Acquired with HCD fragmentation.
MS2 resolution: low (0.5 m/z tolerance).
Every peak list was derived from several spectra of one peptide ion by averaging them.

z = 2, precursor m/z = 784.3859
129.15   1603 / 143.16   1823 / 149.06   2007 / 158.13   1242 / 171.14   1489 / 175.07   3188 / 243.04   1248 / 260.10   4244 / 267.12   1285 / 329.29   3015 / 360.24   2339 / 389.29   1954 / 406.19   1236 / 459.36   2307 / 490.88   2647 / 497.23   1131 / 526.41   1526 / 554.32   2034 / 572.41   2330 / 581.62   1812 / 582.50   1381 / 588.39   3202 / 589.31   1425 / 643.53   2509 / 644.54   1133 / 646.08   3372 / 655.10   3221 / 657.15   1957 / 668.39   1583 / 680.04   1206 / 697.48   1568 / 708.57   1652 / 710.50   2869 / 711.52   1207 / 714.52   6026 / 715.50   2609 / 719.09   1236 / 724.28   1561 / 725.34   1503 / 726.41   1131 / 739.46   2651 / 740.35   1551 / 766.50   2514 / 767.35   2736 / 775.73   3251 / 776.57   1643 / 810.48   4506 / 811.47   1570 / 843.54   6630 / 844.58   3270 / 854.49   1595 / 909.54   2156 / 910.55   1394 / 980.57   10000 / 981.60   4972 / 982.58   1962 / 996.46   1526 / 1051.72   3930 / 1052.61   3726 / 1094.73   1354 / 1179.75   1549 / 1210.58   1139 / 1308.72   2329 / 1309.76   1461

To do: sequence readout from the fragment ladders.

The precursor at m/z 784.3859 with charge 2+ has a neutral mass of 1566.757 Da.

y series | from C-terminus | start H2O + H+ (19.018):
y1 175.07: +156.05 = R
y3 360.24: +185.17 = possibly A + N, or G + K/Q
y4 459.36: +99.12 = V
y5 572.41: +113.05 = L/I
y6 643.53: +71.12 = A
y7 714.52: +70.99 = A
y8 843.54: +129.02 = E
y9 980.57: +137.03 = H
y10 1051.72: +71.15 = A
y11 1179.75: +128.03 = K/Q
y12 1308.72: +128.97 = E
Between the last y ion and the whole peptide (MH+): 259.04 = possibly C + R, or K/Q + M

Take a proton (1.007) as the start and read the b series from the N-terminus:
b2 260.10: +259.09 = possibly C + R, or K/Q + M
b3 389.29: +129.19 = E
b5 588.39: +199.10 = possibly A + K/Q
b6 725.34: +136.95 = H
b7 854.49: +129.15 = E
b9 996.46: +141.97 = a mass that would fit A + A

Putting the steps together: <259.09>E(K/Q)AHEAALV<185.17>R. This is not a full sequence. Any L could be I.

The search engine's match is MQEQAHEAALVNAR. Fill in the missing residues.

259.09 Da is MQ, whose residues add up to 259.099.
185.17 Da is NA, whose residues add up to 185.080.
The whole peptide comes to 1566.757 Da, against 1566.757 measured.

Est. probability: 99%
Peak labels: {"158.13": "y1-NH3", "175.07": "y1", "260.10": "b2", "360.24": "y3", "389.29": "b3", "459.36": "y4", "490.88": "y9^2", "526.41": "y10^2", "554.32": "y5-H2O", "572.41": "y5", "588.39": "b5", "589.31": "b5 isotope", "643.53": "y6", "644.54": "y6 isotope", "646.08": "y12-H2O^2", "655.10": "y12^2", "714.52": "y7", "715.50": "y7 isotope", "719.09": "y13^2", "725.34": "b6", "775.73": "prec-H2O^2", "843.54": "y8", "844.58": "y8 isotope", "854.49": "b7", "980.57": "y9", "981.60": "y9 isotope", "996.46": "b9", "1051.72": "y10", "1179.75": "y11", "1308.72": "y12", "1309.76": "y12 isotope"}